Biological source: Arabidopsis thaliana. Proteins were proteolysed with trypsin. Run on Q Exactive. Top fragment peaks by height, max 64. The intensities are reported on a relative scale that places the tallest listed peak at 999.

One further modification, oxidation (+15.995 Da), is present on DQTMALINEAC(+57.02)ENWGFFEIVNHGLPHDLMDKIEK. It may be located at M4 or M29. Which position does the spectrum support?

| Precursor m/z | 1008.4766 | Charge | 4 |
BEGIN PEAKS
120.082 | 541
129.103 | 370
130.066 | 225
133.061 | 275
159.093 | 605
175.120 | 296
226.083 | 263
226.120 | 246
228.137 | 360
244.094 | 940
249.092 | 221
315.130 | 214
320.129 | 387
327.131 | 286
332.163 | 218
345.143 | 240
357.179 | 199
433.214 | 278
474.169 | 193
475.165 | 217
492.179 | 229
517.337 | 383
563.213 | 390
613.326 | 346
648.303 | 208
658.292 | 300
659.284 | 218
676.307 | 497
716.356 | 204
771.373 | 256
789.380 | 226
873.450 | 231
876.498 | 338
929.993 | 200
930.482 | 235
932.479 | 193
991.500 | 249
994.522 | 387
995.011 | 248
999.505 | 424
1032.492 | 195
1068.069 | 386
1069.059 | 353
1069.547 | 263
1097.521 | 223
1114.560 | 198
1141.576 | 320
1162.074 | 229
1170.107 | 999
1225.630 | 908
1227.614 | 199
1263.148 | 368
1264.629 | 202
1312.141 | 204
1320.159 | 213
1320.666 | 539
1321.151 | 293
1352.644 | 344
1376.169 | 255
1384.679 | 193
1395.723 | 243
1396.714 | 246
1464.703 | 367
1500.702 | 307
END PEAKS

Site assignment: M4 (DQTM(+15.99)ALINEAC(+57.02)ENWGFFEIVNHGLPHDLMDKIEK). Compatible with b_6 at 676.307, y_20^2 at 1170.107 and y_10 at 1225.630: M4. Not compatible: M29.

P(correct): 99%
Identified fragments: y_20^2 = 1170.11, b_2 = 244.09, y_10 = 1225.63, imm(W) = 159.09, imm(F) = 120.08, y_22^2+i = 1320.67, b_6 = 676.31, b_5 = 563.21, int. TM(+15.99)A = 320.13, y_17^2 = 994.52, y_18^2 = 1068.07, y_4 = 517.34, y_1-H2O = 129.10, y_21^2 = 1263.15, y_24^2 = 1464.70, int. IN = 228.14, y_10^2 = 613.33, y_7 = 876.50, y_19^2 = 1141.58, b_6-H2O = 658.29, b_3-H2O = 327.13, int. TM(+15.99)AL = 433.21, b_2-H2O = 226.08, b_7-H2O = 771.37, y_23-NH3^2 = 1376.17, y_8 = 991.50, y_12 = 1395.72, b_3 = 345.14, y_15^2 = 873.45, b_4 = 492.18, b_7 = 789.38, y_2-NH3^2 = 130.07, int. TM(+15.99) = 249.09, int. M(+15.99)AL = 332.16, int. NEAC(+57.02) = 475.17, int. NEA = 315.13, y_22^2 = 1320.16, a_6 = 648.30, y_16^2 = 929.99, int. INE = 357.18, b_4-H2O = 474.17, y_23^2 = 1384.68